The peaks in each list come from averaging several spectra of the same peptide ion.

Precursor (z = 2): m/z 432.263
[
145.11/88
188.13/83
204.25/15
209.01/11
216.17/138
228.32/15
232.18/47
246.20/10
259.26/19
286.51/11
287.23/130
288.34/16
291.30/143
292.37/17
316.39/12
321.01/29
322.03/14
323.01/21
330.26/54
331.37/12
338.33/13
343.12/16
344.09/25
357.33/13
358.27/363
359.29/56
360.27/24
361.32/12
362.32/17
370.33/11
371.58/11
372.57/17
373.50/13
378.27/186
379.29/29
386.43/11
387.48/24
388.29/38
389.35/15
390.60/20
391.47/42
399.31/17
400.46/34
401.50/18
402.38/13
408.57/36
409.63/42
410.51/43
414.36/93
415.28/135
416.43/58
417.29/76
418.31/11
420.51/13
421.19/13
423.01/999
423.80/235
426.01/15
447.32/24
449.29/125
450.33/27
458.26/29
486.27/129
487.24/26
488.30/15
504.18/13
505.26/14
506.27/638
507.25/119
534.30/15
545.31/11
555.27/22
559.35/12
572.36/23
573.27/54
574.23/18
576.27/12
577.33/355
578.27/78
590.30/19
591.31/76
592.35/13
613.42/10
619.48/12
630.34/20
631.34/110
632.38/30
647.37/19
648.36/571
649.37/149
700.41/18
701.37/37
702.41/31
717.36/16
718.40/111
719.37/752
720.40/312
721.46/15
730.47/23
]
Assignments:
y1 +K[iTRAQ4plex]: 291.30
y2 +S: 378.27
y3 +A: 449.29
y4 +G: 506.27
y5 +A: 577.33
y6 +A: 648.36
b1 +[iTRAQ4plex]-A: 216.17
b2 +A: 287.23
b3 +A: 358.27
b4 +G: 415.28
b5 +A: 486.27
b6 +S: 573.27
y6-H2O: 630.34
y6-NH3: 631.34
b6-H2O: 555.27
a1: 188.13
a3: 330.26
a5: 458.26
prec-H2O++: 423.01
b3 13C: 359.29
y2 13C: 379.29
y3 13C: 450.33
b5 13C: 487.24
y4 13C: 507.25
b6 13C: 574.23
y5 13C: 578.27
y6-NH3 13C: 632.38
y6 13C: 649.37
Candidates:
  [iTRAQ4plex]-AAAGASK[iTRAQ4plex] | 99%
Calculated monoisotopic mass: 862.5116 Da; Share of listed intensity explained: 62%; Protein's organism: Arabidopsis thaliana

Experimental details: Taxonomy: Arabidopsis thaliana. How were the ions fragmented? By CID. Fragments were measured at unit resolution, so match them within 0.5 m/z.